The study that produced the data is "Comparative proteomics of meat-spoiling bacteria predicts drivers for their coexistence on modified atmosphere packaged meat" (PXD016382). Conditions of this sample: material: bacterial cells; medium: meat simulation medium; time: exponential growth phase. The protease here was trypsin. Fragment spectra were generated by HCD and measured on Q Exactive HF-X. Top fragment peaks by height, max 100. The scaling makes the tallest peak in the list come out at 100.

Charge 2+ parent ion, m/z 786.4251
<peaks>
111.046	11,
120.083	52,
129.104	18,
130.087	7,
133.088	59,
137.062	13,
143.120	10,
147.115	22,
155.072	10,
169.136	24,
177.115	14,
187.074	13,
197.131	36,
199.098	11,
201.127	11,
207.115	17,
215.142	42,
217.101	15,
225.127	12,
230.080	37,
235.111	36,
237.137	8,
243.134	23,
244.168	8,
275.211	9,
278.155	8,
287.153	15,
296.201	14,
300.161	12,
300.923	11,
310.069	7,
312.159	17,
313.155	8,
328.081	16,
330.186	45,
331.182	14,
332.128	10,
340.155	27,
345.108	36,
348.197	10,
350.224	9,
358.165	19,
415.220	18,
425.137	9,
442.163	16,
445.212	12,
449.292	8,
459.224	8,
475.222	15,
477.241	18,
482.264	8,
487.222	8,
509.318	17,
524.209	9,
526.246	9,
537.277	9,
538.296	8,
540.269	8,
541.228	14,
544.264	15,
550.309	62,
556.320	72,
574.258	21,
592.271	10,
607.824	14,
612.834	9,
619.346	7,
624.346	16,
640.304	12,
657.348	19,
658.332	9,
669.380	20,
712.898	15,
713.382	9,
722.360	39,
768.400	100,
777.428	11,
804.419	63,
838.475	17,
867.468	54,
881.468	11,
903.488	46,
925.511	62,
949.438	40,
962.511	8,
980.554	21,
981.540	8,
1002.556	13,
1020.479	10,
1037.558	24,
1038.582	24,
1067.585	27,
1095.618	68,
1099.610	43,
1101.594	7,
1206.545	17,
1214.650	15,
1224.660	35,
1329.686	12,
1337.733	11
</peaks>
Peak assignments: 120.08 (immonium F) | 129.10 (y1-H2O) | 130.09 (y1-NH3) | 147.12 (y1) | 207.12 (a2) | 217.10 (b2-H2O) | 235.11 (b2) | 275.21 (y2) | 300.16 (int(LEG)) | 330.19 (b3-H2O) | 348.20 (b3) | 459.22 (b4-H2O) | 477.24 (b4) | 509.32 (y4) | 612.83 (y11²⁺) | 624.35 (y5) | 669.38 (y12²⁺) | 712.90 (y13²⁺) | 713.38 (b13²⁺) | 777.43 (p-H2O²⁺) | 838.48 (y7) | 925.51 (y8) | 1038.58 (y9) | 1095.62 (y10) | 1224.66 (y11) | 1337.73 (y12)
Sequence: FSLEGLSTIDSFKK [probable, 90%]
Chemical formula: C72H114N16O23
Calculated mass: 1570.8243 Da
Mass error: +7.2 ppm
Explained intensity: 28%
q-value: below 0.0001
Source protein: Glutamine--fructose-6-phosphate aminotransferase [isomerizing] (glmS, A0A5F0MH84)
Protein positions: 135-148
Organism: Carnobacterium divergens
Order taken from the database: T8-I9, S11-F12
Likely also present: EIDFSIVPDPNTPK (2+, m/z 786.42): 244.17 (y2) | 358.17 (b3) | 556.32 (y5) | 592.27 (b5) | 768.40 (y7) | 804.42 (b7) | 867.47 (y8) | 980.55 (y9) | 1067.59 (y10) | 1214.65 (y11) | 1329.69 (y12)